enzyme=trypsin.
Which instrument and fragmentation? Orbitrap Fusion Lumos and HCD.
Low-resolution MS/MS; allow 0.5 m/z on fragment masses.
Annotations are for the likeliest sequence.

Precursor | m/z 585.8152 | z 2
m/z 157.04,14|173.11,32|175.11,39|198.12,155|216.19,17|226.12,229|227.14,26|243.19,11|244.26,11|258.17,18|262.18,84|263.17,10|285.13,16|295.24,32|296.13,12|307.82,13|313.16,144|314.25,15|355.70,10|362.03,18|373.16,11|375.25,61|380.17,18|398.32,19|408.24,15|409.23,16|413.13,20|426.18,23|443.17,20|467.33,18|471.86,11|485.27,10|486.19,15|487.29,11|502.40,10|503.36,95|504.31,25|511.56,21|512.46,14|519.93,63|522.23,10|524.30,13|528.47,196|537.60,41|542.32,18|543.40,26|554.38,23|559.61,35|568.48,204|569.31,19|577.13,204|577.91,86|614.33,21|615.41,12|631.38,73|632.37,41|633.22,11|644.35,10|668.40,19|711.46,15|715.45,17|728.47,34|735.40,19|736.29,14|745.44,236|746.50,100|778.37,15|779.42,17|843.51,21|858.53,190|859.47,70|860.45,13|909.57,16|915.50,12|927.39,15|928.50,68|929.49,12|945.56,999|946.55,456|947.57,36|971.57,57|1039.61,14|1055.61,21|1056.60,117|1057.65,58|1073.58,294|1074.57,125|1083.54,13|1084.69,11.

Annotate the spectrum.
ion	m/z
y(1) +R	175.11
y(2) +S	262.18
y(3) +L	375.25
y(4) +Q	503.36
y(5) +Q	631.38
y(6) +N	745.44
y(7) +L	858.53
y(8) +S	945.56
y(9) +Q	1073.58
b(2) +PQ	226.12
b(3) +S	313.16
b(4) +L	426.18
y(5)-NH3	614.33
y(6)-NH3	728.47
y(8)-NH3	928.50
y(9)-H2O	1055.61
y(9)-NH3	1056.60
y(9)-H2O++	528.47
b(3)-H2O	295.24
a(2)	198.12
p-H2O++	577.13
y(4) iso1	504.31
y(6) iso1	746.50
y(7) iso1	859.47
y(8)-NH3 iso1	929.49
y(8) iso1	946.55
y(9)-NH3 iso1	1057.65
y(9) iso1	1074.57

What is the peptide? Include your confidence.
1) PQSLNQQLSR, 99%

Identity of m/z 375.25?
The annotation at m/z 375.25 is y(3), which stands for the last 3 residues (LSR), charge 1+.

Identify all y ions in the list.
y1, y2, y3, y4, y5, y6, y7, y8 and y9.